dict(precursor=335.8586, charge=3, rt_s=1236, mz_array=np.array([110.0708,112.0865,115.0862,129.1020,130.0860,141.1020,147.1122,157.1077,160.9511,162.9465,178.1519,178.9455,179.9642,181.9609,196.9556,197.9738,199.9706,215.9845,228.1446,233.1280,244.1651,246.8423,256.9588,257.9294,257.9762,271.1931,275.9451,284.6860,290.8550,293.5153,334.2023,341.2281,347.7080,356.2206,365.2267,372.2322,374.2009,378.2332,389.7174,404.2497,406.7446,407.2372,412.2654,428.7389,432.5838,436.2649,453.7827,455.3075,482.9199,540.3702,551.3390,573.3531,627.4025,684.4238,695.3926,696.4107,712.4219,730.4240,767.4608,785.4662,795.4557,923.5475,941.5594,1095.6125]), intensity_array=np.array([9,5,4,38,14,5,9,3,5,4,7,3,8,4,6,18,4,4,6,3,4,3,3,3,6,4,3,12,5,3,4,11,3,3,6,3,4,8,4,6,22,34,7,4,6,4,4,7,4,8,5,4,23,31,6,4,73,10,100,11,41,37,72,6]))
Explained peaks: [(147.1122, "y1 +K"), (389.7174, "y7 2+"), (228.1446, "b2 +RA"), (341.2281, "b3 +L"), (412.2654, "b4 +A"), (284.6860, "b5 2+ +R"), (712.4219, "b7 +SG"), (129.1020, "y1-H2O"), (130.0860, "y1-NH3"), (374.2009, "y4-CH4SO"), (551.3390, "b5-NH3"), (695.3926, "b7-NH3"), (347.7080, "b7-H2O 2+"), (795.4557, "b8-CH4SO"), (684.4238, "a7"), (112.0865, "imm(R-NH3)")]
First choice: RALARSGM[+15.9949]K (confident)
Modifications: oxidation on M8; Molecular formula: C40H76N16O12S; Error: -1.0 ppm; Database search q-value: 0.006; Source protein: Small ribosomal subunit protein uS11 (RPS14, P62263); Observed mass: 1004.554 Da

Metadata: The biological source of the sample is Homo sapiens. Experimental condition: strain: Jurkat; material: cells; health: T-cell acute lymphoblastic leukemia; treatment: lysis with Triton X-100; dose: 0.113% (w/v); detergent concentration: high relative to critical micelle concentration; extract: HLA class I immunoprecipitation (W6/32); fraction: pooled odd fractions. No protease was added before measurement. Instrument of acquisition: Orbitrap Fusion Lumos.